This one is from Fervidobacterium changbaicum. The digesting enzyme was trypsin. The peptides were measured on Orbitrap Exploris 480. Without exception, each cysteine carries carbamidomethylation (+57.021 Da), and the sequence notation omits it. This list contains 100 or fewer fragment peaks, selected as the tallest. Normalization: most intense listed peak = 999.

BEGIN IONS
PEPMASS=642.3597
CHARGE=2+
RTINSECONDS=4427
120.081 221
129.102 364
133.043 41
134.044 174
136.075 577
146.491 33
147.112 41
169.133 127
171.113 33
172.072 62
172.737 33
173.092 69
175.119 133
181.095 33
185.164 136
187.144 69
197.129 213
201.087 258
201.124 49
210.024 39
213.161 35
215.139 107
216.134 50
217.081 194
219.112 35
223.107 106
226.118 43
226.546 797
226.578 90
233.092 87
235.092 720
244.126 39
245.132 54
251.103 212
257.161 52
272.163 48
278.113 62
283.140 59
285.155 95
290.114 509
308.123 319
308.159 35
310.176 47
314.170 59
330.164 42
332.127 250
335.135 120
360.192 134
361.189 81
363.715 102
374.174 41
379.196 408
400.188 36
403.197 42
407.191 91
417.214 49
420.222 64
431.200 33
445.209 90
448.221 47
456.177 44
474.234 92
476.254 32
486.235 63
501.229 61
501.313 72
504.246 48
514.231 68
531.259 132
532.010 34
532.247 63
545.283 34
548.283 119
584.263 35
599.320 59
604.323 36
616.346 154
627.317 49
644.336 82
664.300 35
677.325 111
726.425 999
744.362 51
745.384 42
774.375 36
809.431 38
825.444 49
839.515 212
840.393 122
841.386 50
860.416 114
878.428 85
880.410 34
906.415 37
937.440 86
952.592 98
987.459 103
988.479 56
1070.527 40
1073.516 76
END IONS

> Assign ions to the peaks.
175.12 y(1) | 501.31 y(5) | 726.43 y(7) | 363.72 y(7)++ | 839.52 y(8) | 952.59 y(9) | 201.09 b(2) | 332.13 b(3) | 445.21 b(4) | 173.09 a(2) | 417.21 a(4)

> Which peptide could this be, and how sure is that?
- AEMLLPQGVGLR (0.98)

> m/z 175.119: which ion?
At m/z 175.119 the ion is y(1), which denotes the last residue (R), charge 1+.

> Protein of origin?
ABC transporter permease (CBS1_05980, A0ABX5QT86), residues 158 to 169.

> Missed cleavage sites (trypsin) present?
Zero missed sites.

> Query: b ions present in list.
b2, b3 and b4.